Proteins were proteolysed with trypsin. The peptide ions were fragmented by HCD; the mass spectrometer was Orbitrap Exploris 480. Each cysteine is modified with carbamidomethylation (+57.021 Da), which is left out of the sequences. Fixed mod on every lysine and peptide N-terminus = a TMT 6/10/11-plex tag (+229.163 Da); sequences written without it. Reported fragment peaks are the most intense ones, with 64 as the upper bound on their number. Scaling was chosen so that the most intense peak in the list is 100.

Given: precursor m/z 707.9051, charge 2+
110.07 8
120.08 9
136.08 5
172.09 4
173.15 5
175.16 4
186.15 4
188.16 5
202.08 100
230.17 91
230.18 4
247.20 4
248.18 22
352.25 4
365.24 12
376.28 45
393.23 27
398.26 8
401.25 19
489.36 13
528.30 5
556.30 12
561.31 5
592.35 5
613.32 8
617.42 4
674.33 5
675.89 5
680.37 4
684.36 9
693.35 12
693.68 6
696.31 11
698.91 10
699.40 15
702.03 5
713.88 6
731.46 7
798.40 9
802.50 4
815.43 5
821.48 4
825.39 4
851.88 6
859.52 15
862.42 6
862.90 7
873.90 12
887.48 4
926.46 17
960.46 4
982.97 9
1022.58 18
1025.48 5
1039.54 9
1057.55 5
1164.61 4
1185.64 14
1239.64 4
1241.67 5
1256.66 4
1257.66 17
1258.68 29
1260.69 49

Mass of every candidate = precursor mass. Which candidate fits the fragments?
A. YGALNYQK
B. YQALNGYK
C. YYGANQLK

Choose C, YYGANQLK. b and y ion matches: 4 for A, 4 for B and 14 for C.

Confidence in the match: 99%
Annotated peaks: 136.08 = imm Y | 230.17 = whole tag | 365.24 = a1 | 376.28 = y1 | 393.23 = b1 | 489.36 = y2 | 528.30 = a2 | 556.30 = b2 | 613.32 = b3 | 617.42 = y3 | 684.36 = b4 | 698.91 = precursor-H2O^2 | 699.40 = precursor-NH3^2 | 731.46 = y4 | 798.40 = b5 | 802.50 = y5 | 859.52 = y6 | 926.46 = b6 | 1022.58 = y7 | 1039.54 = b7